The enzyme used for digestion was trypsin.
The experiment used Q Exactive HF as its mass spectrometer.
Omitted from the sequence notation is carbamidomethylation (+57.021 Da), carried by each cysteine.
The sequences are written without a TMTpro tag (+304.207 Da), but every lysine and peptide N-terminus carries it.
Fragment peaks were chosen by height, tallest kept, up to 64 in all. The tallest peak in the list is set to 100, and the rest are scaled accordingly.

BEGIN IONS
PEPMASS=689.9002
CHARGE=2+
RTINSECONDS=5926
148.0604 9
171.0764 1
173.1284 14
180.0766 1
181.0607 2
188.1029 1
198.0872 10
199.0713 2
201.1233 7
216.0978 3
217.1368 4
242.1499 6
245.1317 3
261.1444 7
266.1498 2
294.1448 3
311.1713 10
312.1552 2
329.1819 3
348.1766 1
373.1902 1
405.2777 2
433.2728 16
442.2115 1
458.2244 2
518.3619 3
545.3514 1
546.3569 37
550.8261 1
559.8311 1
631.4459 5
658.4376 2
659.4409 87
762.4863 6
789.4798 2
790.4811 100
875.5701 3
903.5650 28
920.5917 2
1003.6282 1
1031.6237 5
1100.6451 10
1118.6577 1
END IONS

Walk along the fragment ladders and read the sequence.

Taking the precursor at m/z 689.9002 with its charge of 2+, we get a neutral mass of 1377.786 Da.

y ions: C-terminus first, starting mass water plus a proton (19.018):
y1 148.0604: +129.0426 = E
y2 261.1444: +113.0840 = L/I
y3 348.1766: +87.0322 = S
Interval from the last y ion to the full peptide (MH+): 1030.62 = a stretch of undetermined residues

With a proton (1.007) as the starting point, the b ladder from the N-terminus reads:
b1 433.2728: +432.2655 = Q with the terminal +304.21
b2 546.3569: +113.0841 = L/I
b3 659.4409: +113.0840 = L/I
b4 790.4811: +131.0402 = M
b5 903.5650: +113.0839 = L/I
b6 1031.6237: +128.0587 = Q
b7 1118.6577: +87.0340 = S
Delta mass, final b ion to full peptide (MH+ minus water): 242.12 = possibly E + L/I (order not shown)

The spectrum matches QLLMLQSLE, whose calculated mass is 1377.786 Da. These steps cannot tell L from I.

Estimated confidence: 0.99
Peak labels: 148.06: y1, 173.13: internal-SL-CO, 188.10: internal-QS-CO, 198.09: internal-QS-H2O, 201.12: internal-SL, 216.10: internal-QS, 217.14: internal-LM-CO, 242.15: internal-LQ, 245.13: internal-LM, 261.14: y2, 311.17: internal-LQS-H2O, 329.18: internal-LQS, 348.18: y3, 373.19: internal-MLQ, 405.28: a1, 433.27: b1, 458.22: y4-H2O, 518.36: a2, 546.36: b2, 631.45: a3, 659.44: b3, 762.49: a4, 790.48: b4, 875.57: a5, 903.57: b5, 1003.63: a6, 1031.62: b6, 1100.65: b7-H2O, 1118.66: b7